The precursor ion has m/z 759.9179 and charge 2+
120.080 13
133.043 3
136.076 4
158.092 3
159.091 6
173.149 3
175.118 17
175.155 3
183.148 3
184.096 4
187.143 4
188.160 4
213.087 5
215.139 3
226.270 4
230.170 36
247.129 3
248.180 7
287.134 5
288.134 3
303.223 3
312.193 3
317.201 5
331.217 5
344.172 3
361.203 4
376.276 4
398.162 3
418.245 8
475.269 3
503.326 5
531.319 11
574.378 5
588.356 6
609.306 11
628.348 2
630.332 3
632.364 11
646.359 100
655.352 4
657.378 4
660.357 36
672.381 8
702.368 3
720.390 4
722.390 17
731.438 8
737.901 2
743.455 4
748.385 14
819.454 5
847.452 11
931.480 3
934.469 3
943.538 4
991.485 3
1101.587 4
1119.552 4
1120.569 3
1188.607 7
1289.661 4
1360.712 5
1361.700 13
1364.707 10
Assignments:
175.118	y1+
672.381	y5+
931.480	y7+
1101.587	y9+
1188.607	y10+
331.217	b1+
418.245	b2+
475.269	b3+
588.356	b4+
748.385	b5+
847.452	b6+
158.092	y1-NH3+
344.172	y2-NH3+
655.352	y5-NH3+
303.223	a1+
720.390	a5+
819.454	a6+
312.193	int PLT
133.043	immonium C(cam)
159.091	immonium W
230.170	intact tag
Possible identities:
1. [TMT6plex]-TSGLC[Carbamidomethyl]VPLTWR (99%)
Error: -1.0 ppm
Matched intensity: 30%
Backbone bonds with an ion: 7 of 10
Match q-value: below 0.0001
Protein match: CD320 antigen (CD320, Q9NPF0)
Protein's organism: Homo sapiens
Order taken from the database: P7-W10

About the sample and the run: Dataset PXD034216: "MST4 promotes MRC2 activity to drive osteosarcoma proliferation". The sample under study is from Homo sapiens. Recorded for this sample: strain: SaOS-2; material: osteosarcoma cells; tmt mix: MST4 overexpression and empty vector control, three replicates each. Proteolytic enzyme: trypsin. The fragmentation method was HCD, and the measurements were made on Orbitrap Fusion.